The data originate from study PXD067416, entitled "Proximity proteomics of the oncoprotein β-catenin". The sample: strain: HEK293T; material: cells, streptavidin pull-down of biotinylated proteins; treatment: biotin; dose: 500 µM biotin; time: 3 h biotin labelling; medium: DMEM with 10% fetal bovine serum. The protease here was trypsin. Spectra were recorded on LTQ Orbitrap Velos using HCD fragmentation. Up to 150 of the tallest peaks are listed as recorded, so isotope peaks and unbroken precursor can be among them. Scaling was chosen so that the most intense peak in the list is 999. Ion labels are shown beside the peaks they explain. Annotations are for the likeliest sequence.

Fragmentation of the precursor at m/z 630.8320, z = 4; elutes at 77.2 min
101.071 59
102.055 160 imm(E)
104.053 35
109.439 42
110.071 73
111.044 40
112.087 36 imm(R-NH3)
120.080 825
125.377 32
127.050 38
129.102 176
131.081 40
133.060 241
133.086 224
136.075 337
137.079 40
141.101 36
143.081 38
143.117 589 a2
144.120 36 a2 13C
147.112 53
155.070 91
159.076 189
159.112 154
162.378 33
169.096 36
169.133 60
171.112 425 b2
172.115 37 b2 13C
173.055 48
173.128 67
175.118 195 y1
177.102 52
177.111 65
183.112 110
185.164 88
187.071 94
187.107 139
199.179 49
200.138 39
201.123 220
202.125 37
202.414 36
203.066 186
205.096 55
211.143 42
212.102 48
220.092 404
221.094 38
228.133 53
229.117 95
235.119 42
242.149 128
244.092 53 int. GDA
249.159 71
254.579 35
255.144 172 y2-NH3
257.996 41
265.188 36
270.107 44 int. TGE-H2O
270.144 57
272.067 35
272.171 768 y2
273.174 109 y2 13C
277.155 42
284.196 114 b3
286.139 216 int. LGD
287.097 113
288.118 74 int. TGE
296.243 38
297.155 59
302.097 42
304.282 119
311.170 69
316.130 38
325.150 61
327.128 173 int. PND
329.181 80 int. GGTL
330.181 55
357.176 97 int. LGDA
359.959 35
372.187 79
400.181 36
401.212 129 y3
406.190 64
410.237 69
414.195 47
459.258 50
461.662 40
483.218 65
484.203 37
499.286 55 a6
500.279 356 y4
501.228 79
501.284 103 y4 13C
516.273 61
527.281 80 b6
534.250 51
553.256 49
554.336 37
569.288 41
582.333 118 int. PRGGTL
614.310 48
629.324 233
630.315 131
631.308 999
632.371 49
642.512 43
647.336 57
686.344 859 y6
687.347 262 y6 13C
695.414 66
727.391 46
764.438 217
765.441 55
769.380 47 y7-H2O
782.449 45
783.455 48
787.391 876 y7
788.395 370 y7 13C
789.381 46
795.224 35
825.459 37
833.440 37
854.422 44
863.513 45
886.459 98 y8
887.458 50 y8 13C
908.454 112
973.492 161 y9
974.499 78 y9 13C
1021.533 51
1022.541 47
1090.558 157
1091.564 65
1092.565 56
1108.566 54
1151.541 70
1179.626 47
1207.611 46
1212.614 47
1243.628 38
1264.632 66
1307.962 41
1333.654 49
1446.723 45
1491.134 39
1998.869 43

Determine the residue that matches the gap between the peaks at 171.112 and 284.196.
They sit 113.084 apart, and that matches leucine or isoleucine (L/I) (residue mass 113.084).

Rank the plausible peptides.
1) GLLGDAPNDPRGGTLLSVTGEVEPR (confidence 99%)

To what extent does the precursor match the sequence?
The m/z calculates to 630.8318, so the error is +0.4 ppm.